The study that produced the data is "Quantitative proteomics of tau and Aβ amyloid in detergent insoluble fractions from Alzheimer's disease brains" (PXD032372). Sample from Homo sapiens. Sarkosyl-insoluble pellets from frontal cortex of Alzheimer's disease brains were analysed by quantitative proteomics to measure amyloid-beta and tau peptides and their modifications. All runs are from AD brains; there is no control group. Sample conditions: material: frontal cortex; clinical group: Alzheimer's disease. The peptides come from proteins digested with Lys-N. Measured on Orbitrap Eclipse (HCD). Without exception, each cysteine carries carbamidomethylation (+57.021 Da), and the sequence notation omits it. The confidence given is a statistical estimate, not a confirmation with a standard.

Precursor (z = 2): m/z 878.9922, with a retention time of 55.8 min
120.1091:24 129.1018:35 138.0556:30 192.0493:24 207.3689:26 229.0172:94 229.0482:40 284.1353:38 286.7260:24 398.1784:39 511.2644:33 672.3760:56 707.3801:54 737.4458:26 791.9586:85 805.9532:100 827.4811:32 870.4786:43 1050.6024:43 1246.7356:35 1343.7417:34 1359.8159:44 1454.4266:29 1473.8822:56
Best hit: KGLDPARVNVPVIGGHAG
ID confidence: fairly high, 90%
Competing matches: none
PTMs: none
Formula: C77H129N25O22
Calculated mass: 1755.9744 Da
Mass error: -2.6 ppm
Explained intensity: 55%
Backbone bonds with an ion: 6 of 17
Species: Homo sapiens
Precursor neutral mass: 1755.970 Da
Residues whose order the peaks leave open: K1-D4, P5-V10, P11-V12, A17-G18
Fragment matches:
120.1091 24 ?
129.1018 35 ?
138.0556 30 ?
192.0493 24 ?
207.3689 26 ?
229.0172 94 ?
229.0482 40 ?
284.1353 38 y3
286.7260 24 ?
398.1784 39 y5
511.2644 33 y6
672.3760 56 y14++
707.3801 54 y8
737.4458 26 ?
791.9586 85 ?
805.9532 100 b16++
827.4811 32 ?
870.4786 43 precursor-NH3++
1050.6024 43 b10
1246.7356 35 b12
1343.7417 34 y14
1359.8159 44 b13
1454.4266 29 ?
1473.8822 56 b15